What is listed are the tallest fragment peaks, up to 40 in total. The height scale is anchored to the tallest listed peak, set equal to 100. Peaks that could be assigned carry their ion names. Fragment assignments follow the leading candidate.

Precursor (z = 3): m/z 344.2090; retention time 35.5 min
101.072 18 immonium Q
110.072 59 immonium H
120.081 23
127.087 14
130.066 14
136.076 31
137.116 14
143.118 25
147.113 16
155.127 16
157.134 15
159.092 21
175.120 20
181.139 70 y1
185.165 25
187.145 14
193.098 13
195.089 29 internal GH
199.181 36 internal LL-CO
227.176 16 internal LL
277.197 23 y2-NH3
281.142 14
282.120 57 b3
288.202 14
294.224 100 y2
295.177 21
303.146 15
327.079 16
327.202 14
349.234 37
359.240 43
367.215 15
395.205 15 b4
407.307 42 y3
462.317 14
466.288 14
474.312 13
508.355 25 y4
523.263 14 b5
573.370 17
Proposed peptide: SGHIQTLLR[+6.0201] (99%)
Modifications: a heavy SILAC label on R9 | Precursor error: +2.4 ppm | Share of listed intensity explained: 50% | Bonds covered: 6 of 8 | Taxon: Homo sapiens | Measured neutral mass: 1029.605 Da

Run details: The specimen is from Homo sapiens. Experimental condition: strain: SNU-1; material: cells; health: stomach cancer; fraction: fraction 7. Digestion was done with trypsin. The measurements used Q Exactive as the mass spectrometer and HCD for fragmentation.